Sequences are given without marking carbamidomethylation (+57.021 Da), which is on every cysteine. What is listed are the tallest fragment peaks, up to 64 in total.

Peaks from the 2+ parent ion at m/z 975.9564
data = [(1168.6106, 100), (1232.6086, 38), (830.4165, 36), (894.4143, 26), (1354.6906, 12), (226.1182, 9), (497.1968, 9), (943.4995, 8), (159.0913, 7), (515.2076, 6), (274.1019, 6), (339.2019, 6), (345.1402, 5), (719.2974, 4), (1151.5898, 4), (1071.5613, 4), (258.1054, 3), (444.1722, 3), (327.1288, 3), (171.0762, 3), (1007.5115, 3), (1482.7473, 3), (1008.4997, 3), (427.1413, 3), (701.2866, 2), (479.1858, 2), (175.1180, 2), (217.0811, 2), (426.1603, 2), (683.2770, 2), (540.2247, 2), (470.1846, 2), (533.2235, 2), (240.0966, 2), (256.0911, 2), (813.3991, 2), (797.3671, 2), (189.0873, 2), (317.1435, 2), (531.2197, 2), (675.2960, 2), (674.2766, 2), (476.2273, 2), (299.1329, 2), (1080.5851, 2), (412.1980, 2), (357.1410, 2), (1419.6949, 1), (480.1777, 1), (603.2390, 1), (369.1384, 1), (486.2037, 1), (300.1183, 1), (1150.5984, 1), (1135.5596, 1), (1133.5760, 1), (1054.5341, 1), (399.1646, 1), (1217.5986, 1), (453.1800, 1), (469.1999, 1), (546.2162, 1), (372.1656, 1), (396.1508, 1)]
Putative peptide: STSEGAWPQLPSGLSM[Oxidation]MR
Confidence in the match: about even, 50%
Next best: STSEGAWPQLPSGLSMM[Oxidation]R [about even, 50%]
The fragments leave the site open.
Identified fragments, taking the likeliest candidate:
175.1180 y1
540.2247 y4
797.3671 y7
894.4143 y8
1007.5115 y9
1135.5596 y10
1232.6086 y11
189.0873 b2
533.2235 b6
719.2974 b7
476.2273 y4-CH4SO
830.4165 y8-CH4SO
943.4995 y9-CH4SO
1071.5613 y10-CH4SO
1168.6106 y11-CH4SO
1354.6906 y12-CH4SO
1482.7473 y14-CH4SO
171.0762 b2-H2O
258.1054 b3-H2O
444.1722 b5-H2O
515.2076 b6-H2O
701.2866 b7-H2O
256.0911 internal-SEG-H2O
274.1019 internal-SEG
339.2019 internal-PQL
345.1402 internal-SEGA
412.1980 internal-WPQ
159.0913 imm W

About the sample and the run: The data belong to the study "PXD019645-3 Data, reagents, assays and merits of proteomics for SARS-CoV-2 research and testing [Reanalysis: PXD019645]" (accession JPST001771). Sample conditions: material: cells. Proteolytic enzyme: trypsin. Instrument of acquisition: Orbitrap Fusion Lumos.